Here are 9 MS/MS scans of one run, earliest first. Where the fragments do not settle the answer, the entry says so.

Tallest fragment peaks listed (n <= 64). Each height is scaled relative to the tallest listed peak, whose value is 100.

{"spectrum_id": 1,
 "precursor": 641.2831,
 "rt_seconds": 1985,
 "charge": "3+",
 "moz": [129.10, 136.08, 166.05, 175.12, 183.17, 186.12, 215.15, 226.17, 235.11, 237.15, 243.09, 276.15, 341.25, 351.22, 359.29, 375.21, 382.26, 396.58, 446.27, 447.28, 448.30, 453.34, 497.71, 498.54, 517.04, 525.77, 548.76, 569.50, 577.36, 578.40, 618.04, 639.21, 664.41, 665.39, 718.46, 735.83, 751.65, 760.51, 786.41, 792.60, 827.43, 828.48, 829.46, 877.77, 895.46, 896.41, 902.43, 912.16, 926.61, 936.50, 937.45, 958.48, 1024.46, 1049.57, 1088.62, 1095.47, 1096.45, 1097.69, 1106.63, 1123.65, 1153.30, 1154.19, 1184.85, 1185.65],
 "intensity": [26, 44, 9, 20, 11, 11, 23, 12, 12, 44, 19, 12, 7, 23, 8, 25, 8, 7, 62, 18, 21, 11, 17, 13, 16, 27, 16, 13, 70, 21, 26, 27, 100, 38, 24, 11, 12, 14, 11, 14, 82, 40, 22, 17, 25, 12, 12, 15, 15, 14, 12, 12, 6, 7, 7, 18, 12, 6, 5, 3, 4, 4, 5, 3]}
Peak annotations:
175.12: y1
276.15: y2
375.21: y3
446.27: y4
786.41: y14^2
912.16: y16^2
237.15: b2
351.22: b3
895.46: b8
497.71: b9^2
1123.65: y10-H2O
448.30: b4 or b8^2
136.08: immonium Y
447.28: y4+i
896.41: b8+i
Ranked matches:
* VHNPCTENVCYS[Dehydrated]M[Oxidation]AVTR (favoured)
* VHNPCTE[Dehydrated]NVCYSM[Oxidation]AVTR (outside chance)
* VHNPCT[Dehydrated]ENVCYSM[Oxidation]AVTR (outside chance)
The doubt is over which residue is modified.
Observed mass: 1920.827 Da

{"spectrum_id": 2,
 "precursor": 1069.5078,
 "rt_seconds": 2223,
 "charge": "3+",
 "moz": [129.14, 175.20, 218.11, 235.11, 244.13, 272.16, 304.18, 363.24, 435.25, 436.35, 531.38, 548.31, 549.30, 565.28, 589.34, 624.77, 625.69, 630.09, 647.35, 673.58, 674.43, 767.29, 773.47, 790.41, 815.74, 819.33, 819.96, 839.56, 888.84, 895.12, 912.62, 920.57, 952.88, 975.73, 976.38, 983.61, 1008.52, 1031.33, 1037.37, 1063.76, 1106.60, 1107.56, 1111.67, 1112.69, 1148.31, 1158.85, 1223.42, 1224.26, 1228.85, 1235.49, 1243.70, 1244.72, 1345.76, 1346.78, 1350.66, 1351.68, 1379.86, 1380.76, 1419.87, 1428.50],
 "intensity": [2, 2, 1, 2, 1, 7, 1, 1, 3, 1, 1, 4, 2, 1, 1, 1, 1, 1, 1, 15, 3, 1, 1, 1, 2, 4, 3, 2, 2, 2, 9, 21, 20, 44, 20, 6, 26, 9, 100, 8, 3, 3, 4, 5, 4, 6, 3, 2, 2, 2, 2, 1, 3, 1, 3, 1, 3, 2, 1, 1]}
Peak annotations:
272.16: y2
912.62: y8
983.61: y9
1111.67: y10
1345.76: y12
673.58: y12^2
888.84: y17^2
1158.85: y22^2
1223.42: y23^2
1379.86: y26^2
920.57: y26^3
1008.52: y28^3
1112.69: b21^2
975.73: y28-H3PO4^3 or y27^3
1346.78: y12+i
Ranked matches:
* LAPS[Phospho]PSEEPRQASGSSAEPHQAPLLSTEPR (uncertain)
* LAPSPS[Phospho]EEPRQASGSSAEPHQAPLLSTEPR (outside chance)
The doubt is over which residue is modified.
Observed mass: 3205.502 Da

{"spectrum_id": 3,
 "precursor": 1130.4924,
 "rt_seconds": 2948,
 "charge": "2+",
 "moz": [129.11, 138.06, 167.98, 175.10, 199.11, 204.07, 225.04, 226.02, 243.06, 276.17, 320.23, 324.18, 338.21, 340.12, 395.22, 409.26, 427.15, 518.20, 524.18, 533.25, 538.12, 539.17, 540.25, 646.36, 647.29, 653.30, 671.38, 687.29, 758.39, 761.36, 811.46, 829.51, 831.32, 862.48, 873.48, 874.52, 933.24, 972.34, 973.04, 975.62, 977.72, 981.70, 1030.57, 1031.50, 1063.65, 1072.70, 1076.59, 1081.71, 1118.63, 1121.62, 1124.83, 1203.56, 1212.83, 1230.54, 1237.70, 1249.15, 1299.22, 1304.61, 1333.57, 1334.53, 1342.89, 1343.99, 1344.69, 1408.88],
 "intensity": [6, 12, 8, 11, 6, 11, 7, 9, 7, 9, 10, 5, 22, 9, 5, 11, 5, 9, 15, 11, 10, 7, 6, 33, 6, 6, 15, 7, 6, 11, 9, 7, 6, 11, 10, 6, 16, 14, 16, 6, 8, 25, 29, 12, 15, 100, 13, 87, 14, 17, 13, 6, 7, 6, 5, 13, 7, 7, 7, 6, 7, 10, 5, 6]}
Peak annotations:
175.10: y1
276.17: y2
533.25: y4
646.36: y5
761.36: y6
862.48: y7
975.62: y8
1344.69: y11
1030.57: y18^2
338.21: b3
395.22: b4
524.18: b5
671.38: b6
758.39: b7
829.51: b8
1031.50: b10
1118.63: b11
1333.57: y12-H3PO4
981.70: y18-H3PO4^2
320.23: b3-H2O
653.30: b6-H2O
811.46: b8-H2O
1081.71: p-H3PO4^2
1121.62: p-H2O^2
647.29: y5+i
1334.53: y12-H3PO4+i
Ranked matches:
* SLHGEFSASDSS[Phospho]LTDIQETR (favoured)
* SLHGEFSASDS[Phospho]SLTDIQETR (outside chance)
The doubt is over which residue is modified.
Organism: Mus musculus
Observed mass: 2258.970 Da

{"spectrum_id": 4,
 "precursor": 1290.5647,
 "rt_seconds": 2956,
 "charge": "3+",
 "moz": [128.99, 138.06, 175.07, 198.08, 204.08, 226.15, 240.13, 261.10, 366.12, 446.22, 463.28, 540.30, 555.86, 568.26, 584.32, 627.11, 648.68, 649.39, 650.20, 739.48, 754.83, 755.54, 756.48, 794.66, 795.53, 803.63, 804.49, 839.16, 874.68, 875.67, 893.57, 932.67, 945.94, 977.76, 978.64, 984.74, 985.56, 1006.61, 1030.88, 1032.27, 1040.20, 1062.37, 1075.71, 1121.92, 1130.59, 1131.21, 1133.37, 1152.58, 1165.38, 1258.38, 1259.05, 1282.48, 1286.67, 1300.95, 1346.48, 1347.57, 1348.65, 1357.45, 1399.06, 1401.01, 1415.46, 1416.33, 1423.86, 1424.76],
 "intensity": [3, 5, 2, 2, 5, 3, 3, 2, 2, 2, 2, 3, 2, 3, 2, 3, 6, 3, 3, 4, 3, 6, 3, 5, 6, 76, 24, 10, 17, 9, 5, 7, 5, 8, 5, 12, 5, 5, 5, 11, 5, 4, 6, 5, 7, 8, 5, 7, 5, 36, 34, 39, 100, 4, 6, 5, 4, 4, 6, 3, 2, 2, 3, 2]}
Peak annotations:
463.28: y4
555.86: y9^2
754.83: y13^2
839.16: y15^2
874.68: y16^2
1032.27: y19^2
261.10: b2
568.26: b5
1357.45: b12
446.22: y4-NH3
1282.48: b25-H3PO4^2
803.63: y14^2 or y22-H2O^3
1258.38: p-H3PO4^3
Ranked matches:
* MESGYESSERNSSS[Phospho]PVSLDAAPPDSVNVYRDQSTK (uncertain)
* MESGYESSERNSS[Phospho]SPVSLDAAPPDSVNVYRDQSTK (outside chance)
* MESGYESSERNSSSPVS[Phospho]LDAAPPDSVNVYRDQSTK (outside chance)
* MESGYES[Phospho]SERNSSSPVSLDAAPPDSVNVYRDQSTK (outside chance)
The doubt is over which residue is modified.
Observed mass: 3868.672 Da

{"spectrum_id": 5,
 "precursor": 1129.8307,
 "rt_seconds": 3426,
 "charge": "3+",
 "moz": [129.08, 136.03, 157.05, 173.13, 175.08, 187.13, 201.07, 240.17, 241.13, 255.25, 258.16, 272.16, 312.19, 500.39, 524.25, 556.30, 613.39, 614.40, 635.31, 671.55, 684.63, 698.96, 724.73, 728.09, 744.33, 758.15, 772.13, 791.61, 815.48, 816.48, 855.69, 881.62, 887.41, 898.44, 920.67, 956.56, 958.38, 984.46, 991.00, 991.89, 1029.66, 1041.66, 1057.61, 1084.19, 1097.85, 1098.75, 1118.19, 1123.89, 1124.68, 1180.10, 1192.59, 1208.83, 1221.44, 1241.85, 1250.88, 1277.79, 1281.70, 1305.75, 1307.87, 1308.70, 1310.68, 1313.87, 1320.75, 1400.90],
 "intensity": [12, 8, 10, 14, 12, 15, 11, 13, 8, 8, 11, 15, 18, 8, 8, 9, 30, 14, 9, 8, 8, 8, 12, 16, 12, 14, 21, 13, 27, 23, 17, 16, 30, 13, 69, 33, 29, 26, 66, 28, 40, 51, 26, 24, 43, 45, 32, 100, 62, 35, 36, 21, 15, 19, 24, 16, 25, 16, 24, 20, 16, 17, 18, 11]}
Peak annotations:
175.08: y1
272.16: y2
556.30: y5
613.39: y6
815.48: y8
1029.66: y10
1192.59: y11
1305.75: y12
958.38: y18^2
201.07: b2
635.31: b6
887.41: b8
920.67: b16^2
984.46: b18^2
1041.66: b19^2
1098.75: b20^2
1180.10: b21^2
255.25: y2-NH3
173.13: a2
744.33: a7
1123.89: p-H2O^3
136.03: immonium Y
614.40: y6+i
Ranked matches:
* SLCSEDHDGYYTTTHEAGN[Deamidated]LYTLSDGLGNPR (favoured)
Observed mass: 3386.470 Da

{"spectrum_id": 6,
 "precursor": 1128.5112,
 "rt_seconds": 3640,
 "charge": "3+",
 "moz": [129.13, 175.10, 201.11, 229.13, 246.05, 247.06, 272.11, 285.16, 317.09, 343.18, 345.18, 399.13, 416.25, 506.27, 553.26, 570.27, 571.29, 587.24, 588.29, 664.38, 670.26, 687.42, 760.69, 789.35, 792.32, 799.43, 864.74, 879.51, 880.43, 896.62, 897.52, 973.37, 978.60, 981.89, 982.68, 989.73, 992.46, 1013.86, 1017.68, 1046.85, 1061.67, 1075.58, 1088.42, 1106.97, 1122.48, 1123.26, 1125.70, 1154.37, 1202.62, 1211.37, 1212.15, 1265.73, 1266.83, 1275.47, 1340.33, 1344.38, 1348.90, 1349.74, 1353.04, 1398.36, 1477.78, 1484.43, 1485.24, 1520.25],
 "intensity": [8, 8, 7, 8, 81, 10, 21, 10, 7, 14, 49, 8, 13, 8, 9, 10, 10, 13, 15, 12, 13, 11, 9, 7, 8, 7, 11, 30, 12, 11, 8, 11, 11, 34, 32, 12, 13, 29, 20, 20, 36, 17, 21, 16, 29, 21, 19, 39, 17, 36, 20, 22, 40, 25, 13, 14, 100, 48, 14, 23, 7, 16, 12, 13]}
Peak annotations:
175.10: y1
272.11: y2
506.27: y4
664.38: y6
792.32: y7
879.51: y8
992.46: y9
1265.73: y11
1477.78: y13
981.89: y17^2
1017.68: y18^2
1125.70: y20^2
1154.37: y21^2
1211.37: y22^2
1275.47: y23^2
1348.90: y24^2
1520.25: y28^2
1013.86: y28^3
1046.85: y29^3
246.05: b2
345.18: b3
416.25: b4
588.29: b6
687.42: b7
1202.62: y22-H2O^2
1266.83: y23-H2O^2
1340.33: y24-H2O^2
229.13: b2-NH3
399.13: b4-NH3
570.27: b6-H2O
670.26: b7-NH3
317.09: a3
571.29: b6-NH3 or y15-H2O^3
864.74: y15^2 or b24^3
1122.48: p-H2O^3
880.43: y8+i
Ranked matches:
* MNVAGDVFQN[Deamidated]GESAPHHNPDSWISQSASFPR (favoured)
* MNVAGDVFQNGESAPHHN[Deamidated]PDSWISQSASFPR (outside chance)
* MNVAGDVFQ[Deamidated]NGESAPHHNPDSWISQSASFPR (outside chance)
The doubt is over which residue is modified.
Organism: Mus musculus
Observed mass: 3382.512 Da

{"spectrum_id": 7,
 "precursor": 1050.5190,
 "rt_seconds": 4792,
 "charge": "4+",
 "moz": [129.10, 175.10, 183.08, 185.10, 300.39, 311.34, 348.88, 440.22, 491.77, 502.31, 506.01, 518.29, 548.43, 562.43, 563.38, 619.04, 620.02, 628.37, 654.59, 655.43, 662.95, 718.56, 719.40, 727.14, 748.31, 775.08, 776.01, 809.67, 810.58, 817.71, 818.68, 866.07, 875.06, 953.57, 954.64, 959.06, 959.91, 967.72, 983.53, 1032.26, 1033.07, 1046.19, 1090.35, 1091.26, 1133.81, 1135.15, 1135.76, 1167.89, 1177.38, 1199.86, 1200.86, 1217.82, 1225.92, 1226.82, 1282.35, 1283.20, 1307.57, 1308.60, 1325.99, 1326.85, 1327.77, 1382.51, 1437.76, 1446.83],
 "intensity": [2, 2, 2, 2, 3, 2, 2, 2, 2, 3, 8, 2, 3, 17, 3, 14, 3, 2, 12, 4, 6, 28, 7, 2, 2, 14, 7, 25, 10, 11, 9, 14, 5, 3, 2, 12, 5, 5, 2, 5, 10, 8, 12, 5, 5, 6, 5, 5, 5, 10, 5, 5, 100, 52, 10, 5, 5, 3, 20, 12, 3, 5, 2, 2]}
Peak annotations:
175.10: y1
1090.35: y20^2
1133.81: y21^2
1177.38: y22^2
1225.92: y23^2
817.71: y23^3
1282.35: y24^2
1325.99: y25^2
1382.51: y26^2
518.29: b4
748.31: b6
506.01: b8^2
562.43: b9^2
1307.57: b11
654.59: b11^2
718.56: b12^2
775.08: b13^2
875.06: b15^2
809.67: b14-H2O^2
866.07: b15-H2O^2
619.04: b10^2 or y11^2
1308.60: b11+i
Ranked matches:
* RHSHDDMMLLAQLSLPSSPSSLNEDSLSTTSELLSSRR as its M+1 isotope (favoured)
Observed mass: 4198.047 Da (M+1 peak)

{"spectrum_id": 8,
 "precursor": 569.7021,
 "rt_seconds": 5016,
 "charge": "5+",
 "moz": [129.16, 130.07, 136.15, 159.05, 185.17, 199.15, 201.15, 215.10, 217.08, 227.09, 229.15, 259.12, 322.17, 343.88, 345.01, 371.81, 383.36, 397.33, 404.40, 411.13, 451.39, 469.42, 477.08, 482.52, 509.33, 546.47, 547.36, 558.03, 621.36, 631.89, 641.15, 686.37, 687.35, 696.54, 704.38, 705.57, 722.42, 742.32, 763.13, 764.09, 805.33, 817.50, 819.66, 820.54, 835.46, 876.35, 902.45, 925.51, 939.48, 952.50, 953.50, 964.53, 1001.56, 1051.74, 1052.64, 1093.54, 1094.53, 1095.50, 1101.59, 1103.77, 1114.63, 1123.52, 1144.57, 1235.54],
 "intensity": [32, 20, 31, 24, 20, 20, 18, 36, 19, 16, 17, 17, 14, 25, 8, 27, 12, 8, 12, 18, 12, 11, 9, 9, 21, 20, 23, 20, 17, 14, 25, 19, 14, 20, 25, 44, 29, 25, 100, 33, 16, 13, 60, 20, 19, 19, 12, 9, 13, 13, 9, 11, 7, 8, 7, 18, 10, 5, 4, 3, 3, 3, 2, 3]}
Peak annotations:
686.37: y6
343.88: y6^2
1051.74: y9
641.15: y11^2
705.57: y12^2
763.13: y13^2
819.66: y14^2
876.35: y15^2
411.13: b4
621.36: b6
722.42: b7
835.46: b8
964.53: b9
1093.54: b10
547.36: b10^2
129.16: y1-H2O
696.54: y12-H2O^2
704.38: b7-H2O
817.50: b8-H2O
1094.53: b10+i
Ranked matches:
* GDTHPLTLEEILDETQHLDIGLKQK as its M+1 isotope (probable)
PTMs: none
Organism: Mus musculus
Observed mass: 2843.474 Da (M+1 peak)

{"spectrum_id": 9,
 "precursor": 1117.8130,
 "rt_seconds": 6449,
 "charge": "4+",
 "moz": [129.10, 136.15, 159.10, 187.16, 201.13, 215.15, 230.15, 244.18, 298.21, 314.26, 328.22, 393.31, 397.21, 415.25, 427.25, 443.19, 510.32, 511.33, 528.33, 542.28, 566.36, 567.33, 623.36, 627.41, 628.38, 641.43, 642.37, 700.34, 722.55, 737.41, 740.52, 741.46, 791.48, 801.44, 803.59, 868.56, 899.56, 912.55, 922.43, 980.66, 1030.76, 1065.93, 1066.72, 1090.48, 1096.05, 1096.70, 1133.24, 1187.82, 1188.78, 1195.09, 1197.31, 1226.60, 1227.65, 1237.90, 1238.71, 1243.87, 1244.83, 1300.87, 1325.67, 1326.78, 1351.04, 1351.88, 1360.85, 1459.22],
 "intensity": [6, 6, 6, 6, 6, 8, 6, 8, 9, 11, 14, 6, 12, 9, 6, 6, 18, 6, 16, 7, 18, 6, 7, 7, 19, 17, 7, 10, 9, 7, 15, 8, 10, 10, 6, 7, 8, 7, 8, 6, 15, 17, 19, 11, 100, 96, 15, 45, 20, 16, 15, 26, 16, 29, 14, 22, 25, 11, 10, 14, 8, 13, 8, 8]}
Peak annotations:
244.18: y2
566.36: y5
899.56: y7
1226.60: y10
1325.67: y11
1187.82: y21^2
201.13: b2
314.26: b3
415.25: b4
528.33: b5
641.43: b6
740.52: b7
868.56: b8
129.10: y1-H2O
397.21: b4-H2O
510.32: b5-H2O
623.36: b6-H2O
722.55: b7-H2O
1096.05: y29^3 or b21-H2O^2
159.10: immonium W
511.33: b5-H2O+i
567.33: y5+i
642.37: b6+i
741.46: b7+i
1227.65: y10+i
Ranked matches:
* AEITLLVQGQEPPGFWDVLGGEPSEIKNHVPDDFWPPQPK as its M+1 isotope (probable)
PTMs: none
Organism: Mus musculus
Observed mass: 4467.223 Da (M+1 peak)

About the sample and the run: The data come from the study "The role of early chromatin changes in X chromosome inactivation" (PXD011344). The specimen is from Mus musculus. The sample: strain: TX1072 female embryonic stem cell line or derived clone; material: embryonic stem cell nuclear extract; extract: anti-FLAG immunoprecipitation, on-bead digest. The digest was prepared with trypsin. Spectra were acquired by HCD fragmentation; the instrument was Orbitrap Fusion. Fragment m/z values are accurate only to about 0.5.